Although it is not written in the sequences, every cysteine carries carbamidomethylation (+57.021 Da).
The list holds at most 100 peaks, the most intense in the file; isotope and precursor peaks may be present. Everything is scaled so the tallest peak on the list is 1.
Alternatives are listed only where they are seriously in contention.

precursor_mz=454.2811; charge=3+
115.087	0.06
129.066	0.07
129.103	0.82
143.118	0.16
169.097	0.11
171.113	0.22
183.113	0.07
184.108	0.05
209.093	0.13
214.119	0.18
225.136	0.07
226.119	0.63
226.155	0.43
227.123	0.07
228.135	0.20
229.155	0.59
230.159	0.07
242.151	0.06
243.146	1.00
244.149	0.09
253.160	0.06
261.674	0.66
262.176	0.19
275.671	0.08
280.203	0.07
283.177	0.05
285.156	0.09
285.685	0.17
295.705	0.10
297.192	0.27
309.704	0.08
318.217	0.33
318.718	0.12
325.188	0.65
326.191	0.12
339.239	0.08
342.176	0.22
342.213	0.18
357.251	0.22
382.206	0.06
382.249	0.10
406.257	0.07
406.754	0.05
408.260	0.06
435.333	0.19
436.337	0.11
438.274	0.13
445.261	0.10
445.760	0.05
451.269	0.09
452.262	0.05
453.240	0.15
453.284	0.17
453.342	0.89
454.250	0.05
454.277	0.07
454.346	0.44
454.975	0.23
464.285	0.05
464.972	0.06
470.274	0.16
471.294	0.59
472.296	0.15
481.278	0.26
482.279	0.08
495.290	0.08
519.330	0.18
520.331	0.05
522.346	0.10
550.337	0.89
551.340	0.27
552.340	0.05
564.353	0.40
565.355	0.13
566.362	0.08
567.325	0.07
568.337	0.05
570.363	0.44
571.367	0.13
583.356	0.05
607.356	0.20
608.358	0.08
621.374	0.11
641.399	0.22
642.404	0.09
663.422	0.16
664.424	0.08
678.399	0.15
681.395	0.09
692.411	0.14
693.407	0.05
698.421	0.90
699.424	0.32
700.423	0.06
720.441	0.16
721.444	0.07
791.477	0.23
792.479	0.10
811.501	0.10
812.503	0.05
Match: PKPAGVLGAVNKPL
Estimated probability: 99%
Modifications: none | Molecular formula: C63H109N17O16 | Backbone bonds with an ion: 9 of 13 | Protein match: Sister chromatid cohesion protein PDS5 homolog A (PDS5A, Q29RF7) | Residues: 1135-1148 | Neutral mass: 1359.821 Da
Assignments:
698.421: y7
550.337: b6
325.188: int PAGV
226.119: int PAG
471.294: y4
229.155: y2
570.363: y5
226.155: b2
699.424: y7+i
297.192: int KPA
551.340: b6+i
791.477: b9
342.176: int GAVN
641.399: y6
357.251: y3
228.135: int AGV
342.213: int VNK
285.685: y5(2+)
453.284: y4-H2O
720.441: b8
663.422: b7
472.296: y4+i
438.274: int PAGVL
571.367: y5+i
326.191: int PAGV+i
792.479: b9+i
811.501: y8
681.395: y7-NH3
642.404: y6+i
451.269: b5
285.156: int AVN
339.239: y3-H2O
664.424: b7+i
495.290: int PAGVLG
275.671: b6(2+)
227.123: int PAG+i
230.159: y2+i
406.257: y8(2+)
721.444: b8+i
242.151: int LGA
700.423: y7+2i
552.340: b6+2i
812.503: y8+i

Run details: The biological material was derived from Homo sapiens. MS/MS fragmentation: HCD.